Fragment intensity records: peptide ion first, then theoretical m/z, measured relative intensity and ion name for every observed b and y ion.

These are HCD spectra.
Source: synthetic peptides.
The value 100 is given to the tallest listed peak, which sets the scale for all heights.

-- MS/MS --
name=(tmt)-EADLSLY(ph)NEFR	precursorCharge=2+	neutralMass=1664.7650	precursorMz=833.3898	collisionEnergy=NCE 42
m/e	rel. int. (%)	assignment
175.119	63	y1
322.187	67	y2
359.213	49	b1
430.250	19	b2
451.230	6	y3
545.277	100	b3
565.273	6	y4
658.361	28	b4
745.393	46	b5
808.303	4	y5
858.477	20	b6
921.387	4	y6
1008.419	8	y7
1101.507	4	b7
1121.503	18	y8
1215.550	2	b8
1307.567	3	y10

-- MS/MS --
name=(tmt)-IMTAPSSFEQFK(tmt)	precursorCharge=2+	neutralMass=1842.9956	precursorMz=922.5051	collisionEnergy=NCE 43
m/e	rel. int. (%)	assignment
343.254	100	b1
376.276	50	y1
474.295	80	b2
523.344	40	y2
575.342	76	b3
646.380	40	b4
651.403	20	y3
743.432	2	b5
780.445	9	y4
830.464	5	b6
917.496	7	b7
927.514	5	y5
1014.546	6	y6
1101.578	3	y7
1193.607	3	b9
1198.631	18	y8
1269.668	5	y9
1321.666	2	b10
1370.715	2	y10
1501.756	2	y11

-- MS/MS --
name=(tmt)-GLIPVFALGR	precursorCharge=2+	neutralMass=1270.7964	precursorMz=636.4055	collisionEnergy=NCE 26
m/e	rel. int. (%)	assignment
175.119	33	y1
232.140	6	y2
287.192	17	b1
345.224	4	y3
380.229	1	y7^2+
400.276	58	b2
416.262	4	y4
513.360	100	b3
563.330	5	y5
610.413	2	b4

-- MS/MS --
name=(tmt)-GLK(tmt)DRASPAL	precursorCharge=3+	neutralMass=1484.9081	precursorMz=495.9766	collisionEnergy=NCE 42
m/e	rel. int. (%)	assignment
132.102	30	y1
203.139	11	y2
287.192	21	b1
300.192	40	y3
379.270	49	b3^2+
400.276	9	b2
436.784	100	b4^2+
514.834	7	b5^2+
543.827	9	y8^2+
550.353	12	b6^2+
593.869	11	b7^2+
614.362	35	y6
642.395	5	b8^2+
677.914	5	b9^2+

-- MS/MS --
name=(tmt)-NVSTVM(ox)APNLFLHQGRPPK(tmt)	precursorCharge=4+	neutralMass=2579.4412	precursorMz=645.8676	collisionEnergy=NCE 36
m/e	rel. int. (%)	assignment
344.213	6	b1
350.212	4	y7^3+
376.276	16	y1
387.907	1	y8^3+
392.256	6	y5^2+
436.929	2	y9^3+
443.282	12	b2
456.285	10	y6^2+
473.328	3	y2
474.624	2	y10^3+
512.638	2	y11^3+
524.814	34	y7^2+
530.314	14	b3
544.989	25	y12^3+
568.668	2	y13^3+
570.381	21	y3
581.356	34	y8^2+
631.361	62	b4
654.891	52	y9^2+
711.433	30	y10^2+
730.430	58	b5
768.454	35	y11^2+
783.504	7	y5
816.980	100	y12^2+
852.499	29	y13^2+
877.465	26	b6
911.562	7	y6
926.017	5	y14^2+
948.502	20	b7
1048.621	12	y7
1159.598	2	b9
1161.705	5	y8
1308.774	3	y9

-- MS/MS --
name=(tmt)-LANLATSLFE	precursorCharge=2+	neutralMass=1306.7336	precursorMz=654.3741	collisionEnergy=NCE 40
m/e	rel. int. (%)	assignment
148.060	18	y1
295.129	39	y2
343.254	14	b1
414.291	13	b2
528.334	94	b3
641.418	100	b4
712.456	45	b5
813.503	19	b6
900.535	25	b7
1013.619	2	b8

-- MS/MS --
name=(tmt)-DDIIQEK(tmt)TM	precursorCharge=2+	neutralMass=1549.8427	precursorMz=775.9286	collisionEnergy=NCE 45
m/e	rel. int. (%)	assignment
345.197	22	b1
460.224	100	b2
573.308	23	b3
608.364	4	y3
686.392	9	b4
737.406	2	y4
814.451	4	b5
865.465	2	y5
943.493	2	b6
978.549	1	y6

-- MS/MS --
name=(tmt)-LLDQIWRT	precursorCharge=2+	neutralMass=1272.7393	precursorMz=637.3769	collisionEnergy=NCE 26
m/e	rel. int. (%)	assignment
276.167	2	y2
343.254	16	b1
456.338	8	b2
462.246	4	y3
571.365	100	b3
575.330	3	y4
577.848	40	b7^2+
699.424	17	b4
703.389	84	y5
812.508	37	b5
818.416	12	y6
931.500	18	y7
998.587	10	b6

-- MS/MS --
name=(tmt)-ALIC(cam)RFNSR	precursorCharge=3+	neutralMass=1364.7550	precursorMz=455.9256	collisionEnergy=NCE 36
m/e	rel. int. (%)	assignment
175.119	51	y1
262.151	10	y2
301.207	40	b1
340.185	4	y5^2+
376.194	20	y3
414.291	100	b2
420.201	3	y6^2+
422.257	19	b5^2+
476.743	5	y7^2+
495.791	4	b6^2+
523.262	45	y4
527.375	43	b3
533.285	12	y8^2+
552.813	16	b7^2+
596.329	17	b8^2+
687.406	7	b4

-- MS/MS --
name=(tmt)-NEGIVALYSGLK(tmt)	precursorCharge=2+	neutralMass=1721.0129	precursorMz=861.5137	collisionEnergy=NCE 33
m/e	rel. int. (%)	assignment
344.213	46	b1
376.276	100	y1
473.256	75	b2
489.360	20	y2
530.277	50	b3
546.381	46	y3
633.413	74	y4
643.361	97	b4
742.430	82	b5
796.477	74	y5
813.467	83	b6
909.561	46	y6
926.551	57	b7
980.598	61	y7
1079.666	43	y8
1089.614	23	b8
1176.646	10	b9
1192.750	7	y9
1233.668	9	b10
1249.772	22	y10
1346.752	9	b11
1378.814	9	y11

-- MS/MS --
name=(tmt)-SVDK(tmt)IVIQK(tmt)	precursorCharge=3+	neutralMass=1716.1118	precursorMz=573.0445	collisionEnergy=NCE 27
m/e	rel. int. (%)	assignment
376.276	14	y1
444.781	12	b4^2+
501.323	36	b5^2+
504.334	15	y2
531.298	47	b3
550.858	69	b6^2+
593.918	100	y6^2+
607.400	37	b7^2+
617.418	29	y3
651.431	11	y7^2+
671.429	15	b8^2+
700.966	11	y8^2+
716.487	13	y4